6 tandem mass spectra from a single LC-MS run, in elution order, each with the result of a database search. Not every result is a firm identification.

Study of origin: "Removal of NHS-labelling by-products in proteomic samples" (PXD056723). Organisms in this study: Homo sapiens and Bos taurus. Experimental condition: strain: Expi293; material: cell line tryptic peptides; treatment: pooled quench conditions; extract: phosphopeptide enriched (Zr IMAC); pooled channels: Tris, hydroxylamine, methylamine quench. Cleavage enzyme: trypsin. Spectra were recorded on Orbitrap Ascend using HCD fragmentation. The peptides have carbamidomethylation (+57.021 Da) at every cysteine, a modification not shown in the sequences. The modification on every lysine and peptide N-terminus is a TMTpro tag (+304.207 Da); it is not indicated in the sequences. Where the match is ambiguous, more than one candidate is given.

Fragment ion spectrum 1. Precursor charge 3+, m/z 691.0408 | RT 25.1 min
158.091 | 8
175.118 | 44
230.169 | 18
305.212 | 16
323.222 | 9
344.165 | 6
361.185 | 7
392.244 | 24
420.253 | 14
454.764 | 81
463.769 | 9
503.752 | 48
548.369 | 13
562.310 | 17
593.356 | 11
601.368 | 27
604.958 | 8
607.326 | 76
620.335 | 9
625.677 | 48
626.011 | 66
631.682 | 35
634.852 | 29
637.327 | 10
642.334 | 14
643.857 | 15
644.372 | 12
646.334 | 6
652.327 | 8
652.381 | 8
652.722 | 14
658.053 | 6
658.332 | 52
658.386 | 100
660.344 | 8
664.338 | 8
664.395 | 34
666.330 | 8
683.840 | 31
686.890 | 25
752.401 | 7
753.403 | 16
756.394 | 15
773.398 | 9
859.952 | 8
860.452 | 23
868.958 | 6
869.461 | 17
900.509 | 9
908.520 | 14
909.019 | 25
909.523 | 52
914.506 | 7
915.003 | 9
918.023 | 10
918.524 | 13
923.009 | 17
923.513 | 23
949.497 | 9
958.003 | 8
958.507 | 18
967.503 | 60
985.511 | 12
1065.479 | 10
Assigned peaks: 158.091 -> y1-NH3 | 175.118 -> y1 | 305.212 -> intact tag | 601.368 -> b3-H3PO4 | 658.386 -> b6²⁺ | 686.890 -> y11²⁺ | 756.394 -> y8
Interpretation: RAS[+79.9663]PSKPASAPASR
Confidence: low
Other possibilities: RASPS[+79.9663]KPASAPASR - very low
The doubt is over which residue is modified.

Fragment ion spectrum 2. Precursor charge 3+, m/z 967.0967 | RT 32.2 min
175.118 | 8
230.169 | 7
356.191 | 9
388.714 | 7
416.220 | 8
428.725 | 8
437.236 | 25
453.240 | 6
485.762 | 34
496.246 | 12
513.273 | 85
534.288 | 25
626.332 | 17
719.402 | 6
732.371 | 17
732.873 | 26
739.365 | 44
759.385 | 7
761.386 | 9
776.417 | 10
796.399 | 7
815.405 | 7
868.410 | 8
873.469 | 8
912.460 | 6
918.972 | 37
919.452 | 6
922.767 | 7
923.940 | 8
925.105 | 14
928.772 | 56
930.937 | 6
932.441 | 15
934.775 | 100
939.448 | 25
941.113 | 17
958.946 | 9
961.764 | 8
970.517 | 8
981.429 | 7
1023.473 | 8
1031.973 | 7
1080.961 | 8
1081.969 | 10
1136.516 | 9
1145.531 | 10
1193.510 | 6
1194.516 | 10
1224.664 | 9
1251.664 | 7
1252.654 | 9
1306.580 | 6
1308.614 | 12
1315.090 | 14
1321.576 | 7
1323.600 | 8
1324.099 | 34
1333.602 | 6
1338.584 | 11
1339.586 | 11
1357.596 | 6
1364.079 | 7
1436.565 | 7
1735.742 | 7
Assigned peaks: 175.118 -> y1 | 388.714 -> b4²⁺ | 416.220 -> y4 | 428.725 -> b5-NH3²⁺ | 437.236 -> b5²⁺ | 485.762 -> b6²⁺ | 496.246 -> y5-NH3 | 513.273 -> y5 | 534.288 -> b7²⁺ | 626.332 -> b9²⁺ | 719.402 -> b3 | 732.371 -> b11²⁺ | 732.873 -> b11²⁺ isotope | 739.365 -> y7 | 759.385 -> b4-NH3 | 776.417 -> b4 | 796.399 -> b13²⁺ | 868.410 -> y8 | 873.469 -> b5 | 939.448 -> y9 | 970.517 -> b6 | 1031.973 -> b18-H3PO4²⁺ | 1080.961 -> b18²⁺ | 1081.969 -> y22-H2O²⁺ | 1251.664 -> b9 | 1338.584 -> y14-H3PO4 | 1339.586 -> y14-H3PO4 isotope | 1436.565 -> y14
Interpretation: REEGPPPPSPDGASS[+79.9663]DAEPEPPSGR
Confidence: low
Other possibilities: REEGPPPPSPDGAS[+79.9663]SDAEPEPPSGR - low
The doubt is over which residue is modified.

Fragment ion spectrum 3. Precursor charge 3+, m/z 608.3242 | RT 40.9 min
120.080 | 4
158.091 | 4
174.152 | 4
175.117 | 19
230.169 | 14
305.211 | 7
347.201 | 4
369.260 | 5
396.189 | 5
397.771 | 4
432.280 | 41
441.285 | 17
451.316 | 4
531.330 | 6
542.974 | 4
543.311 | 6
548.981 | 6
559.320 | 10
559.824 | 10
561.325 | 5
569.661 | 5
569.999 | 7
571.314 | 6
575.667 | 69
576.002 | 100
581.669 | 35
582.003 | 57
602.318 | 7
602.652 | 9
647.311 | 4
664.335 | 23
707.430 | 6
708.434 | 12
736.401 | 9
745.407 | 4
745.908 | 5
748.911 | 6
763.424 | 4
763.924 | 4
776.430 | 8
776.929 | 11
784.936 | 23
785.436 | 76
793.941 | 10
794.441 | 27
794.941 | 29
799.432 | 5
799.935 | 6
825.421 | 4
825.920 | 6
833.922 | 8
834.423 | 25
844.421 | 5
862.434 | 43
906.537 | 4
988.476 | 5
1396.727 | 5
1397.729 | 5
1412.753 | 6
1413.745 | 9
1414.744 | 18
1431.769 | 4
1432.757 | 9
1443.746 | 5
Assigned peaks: 120.080 -> imm(F) | 158.091 -> y1-NH3 | 175.117 -> y1 | 305.211 -> intact tag | 369.260 -> b1²⁺ | 397.771 -> b2²⁺ | 432.280 -> b3-H3PO4²⁺ | 531.330 -> b5-H3PO4²⁺ | 571.314 -> b5-H2O²⁺ | 575.667 -> parent-H3PO4³⁺ | 576.002 -> parent-H3PO4³⁺ isotope | 602.318 -> parent-H2O³⁺ | 602.652 -> parent-NH3³⁺ | 647.311 -> y6-NH3 | 664.335 -> y6 | 844.421 -> y8-H2O | 862.434 -> y8 | 988.476 -> y10-H3PO4 | 1443.746 -> b8-NH3
Interpretation: KGS[+79.9663]PTPGFSTR
Confidence: high

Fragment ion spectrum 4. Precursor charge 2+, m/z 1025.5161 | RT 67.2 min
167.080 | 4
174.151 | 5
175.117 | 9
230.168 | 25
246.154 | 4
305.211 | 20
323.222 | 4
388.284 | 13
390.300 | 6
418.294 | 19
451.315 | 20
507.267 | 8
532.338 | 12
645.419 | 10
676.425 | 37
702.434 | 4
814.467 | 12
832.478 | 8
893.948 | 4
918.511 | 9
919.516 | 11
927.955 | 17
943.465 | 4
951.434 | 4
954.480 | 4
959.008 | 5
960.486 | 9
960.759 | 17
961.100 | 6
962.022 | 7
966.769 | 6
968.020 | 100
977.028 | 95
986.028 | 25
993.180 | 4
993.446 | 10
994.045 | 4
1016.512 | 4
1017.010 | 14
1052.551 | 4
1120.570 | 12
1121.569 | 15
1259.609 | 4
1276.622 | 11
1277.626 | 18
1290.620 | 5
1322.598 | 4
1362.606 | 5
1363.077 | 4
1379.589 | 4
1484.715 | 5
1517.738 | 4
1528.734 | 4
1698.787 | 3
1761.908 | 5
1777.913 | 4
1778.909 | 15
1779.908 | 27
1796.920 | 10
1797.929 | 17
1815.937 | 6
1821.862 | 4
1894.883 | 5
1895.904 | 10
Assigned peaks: 305.211 -> intact tag | 390.300 -> a1 | 418.294 -> b1 | 451.315 -> y1 | 532.338 -> b2 | 645.419 -> b3 | 676.425 -> y3 | 702.434 -> b4 | 832.478 -> y5-H3PO4 | 918.511 -> b6 | 1016.512 -> parent-H2O²⁺ | 1120.570 -> b8 | 1121.569 -> b8 isotope | 1276.622 -> b10-H3PO4
Interpretation: LNLGTDSDSS[+79.9663]PQK
Confidence: fairly high
Other possibilities: LNLGTDSDS[+79.9663]SPQK - very low
The doubt is over which residue is modified.

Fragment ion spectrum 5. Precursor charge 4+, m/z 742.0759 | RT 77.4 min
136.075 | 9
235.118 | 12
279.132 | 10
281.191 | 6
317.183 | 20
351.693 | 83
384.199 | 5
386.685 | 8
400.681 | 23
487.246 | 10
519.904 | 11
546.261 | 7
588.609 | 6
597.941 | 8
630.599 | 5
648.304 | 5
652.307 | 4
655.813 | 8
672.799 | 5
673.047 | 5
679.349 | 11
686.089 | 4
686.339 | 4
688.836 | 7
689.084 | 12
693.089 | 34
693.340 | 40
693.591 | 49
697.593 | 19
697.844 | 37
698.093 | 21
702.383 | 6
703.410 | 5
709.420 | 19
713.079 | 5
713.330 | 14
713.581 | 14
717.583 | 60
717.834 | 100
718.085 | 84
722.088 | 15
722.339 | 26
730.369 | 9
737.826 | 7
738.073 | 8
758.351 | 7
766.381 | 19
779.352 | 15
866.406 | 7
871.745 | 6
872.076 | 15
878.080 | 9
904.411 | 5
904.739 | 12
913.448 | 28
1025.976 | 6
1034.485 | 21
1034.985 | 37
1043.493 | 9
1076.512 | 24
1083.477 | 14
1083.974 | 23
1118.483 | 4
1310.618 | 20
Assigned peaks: 136.075 -> imm(Y) | 279.132 -> y2 | 317.183 -> b3²⁺ | 351.693 -> b4-H3PO4²⁺ | 400.681 -> b4²⁺ | 630.599 -> b13³⁺ | 655.813 -> y10²⁺ | 679.349 -> y5 | 702.383 -> b4-H3PO4 | 717.583 -> parent-H3PO4⁴⁺ | 717.834 -> parent-H3PO4⁴⁺ isotope | 718.085 -> parent-H3PO4⁴⁺ 2nd isotope | 737.826 -> parent-NH3⁴⁺ | 738.073 -> parent-NH3⁴⁺ isotope | 766.381 -> y6 | 779.352 -> b11-H3PO4²⁺ | 913.448 -> y7 | 1034.485 -> y17-H3PO4²⁺ | 1034.985 -> y17-H3PO4²⁺ isotope | 1076.512 -> y8 | 1083.477 -> y17²⁺ | 1083.974 -> y17²⁺ isotope | 1310.618 -> y10
Interpretation: GRDS[+79.9663]PYQSRGS[+79.9663]PHYFSPFRPY
Confidence: medium
Other possibilities: GRDS[+79.9663]PYQS[+79.9663]RGSPHYFSPFRPY - very low
The doubt is over which residue is modified.

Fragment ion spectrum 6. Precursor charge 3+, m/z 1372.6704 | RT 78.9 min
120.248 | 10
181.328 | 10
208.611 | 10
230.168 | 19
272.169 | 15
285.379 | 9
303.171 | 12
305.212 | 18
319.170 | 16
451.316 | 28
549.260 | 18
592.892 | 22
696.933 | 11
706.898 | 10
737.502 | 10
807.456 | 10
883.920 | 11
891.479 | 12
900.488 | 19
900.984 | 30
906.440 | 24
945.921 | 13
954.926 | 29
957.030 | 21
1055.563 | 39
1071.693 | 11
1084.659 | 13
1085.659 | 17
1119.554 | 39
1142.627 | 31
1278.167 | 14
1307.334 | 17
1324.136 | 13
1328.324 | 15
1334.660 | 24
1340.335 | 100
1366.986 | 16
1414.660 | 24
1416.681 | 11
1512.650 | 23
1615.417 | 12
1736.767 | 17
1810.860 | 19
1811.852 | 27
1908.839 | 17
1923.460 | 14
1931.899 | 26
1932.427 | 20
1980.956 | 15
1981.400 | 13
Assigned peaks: 305.212 -> intact tag | 319.170 -> y3 | 549.260 -> y5 | 706.898 -> b8²⁺ | 891.479 -> b12-H2O²⁺ | 900.488 -> b12²⁺ | 900.984 -> b12²⁺ isotope | 945.921 -> y18-H2O²⁺ | 954.926 -> y18²⁺ | 957.030 -> b13²⁺ | 1055.563 -> b15-H3PO4²⁺ | 1084.659 -> b4 | 1085.659 -> b4 isotope | 1119.554 -> y11 | 1366.986 -> parent-NH3³⁺ | 1414.660 -> y14-H3PO4 | 1512.650 -> y14 | 1810.860 -> y18-H3PO4 | 1811.852 -> y18-H3PO4 isotope | 1908.839 -> y18
Interpretation: KAEFPSSGSNSVLNT[+79.9663]PPTTPES[+79.9663]PSSVTVTEGSR
Confidence: fairly high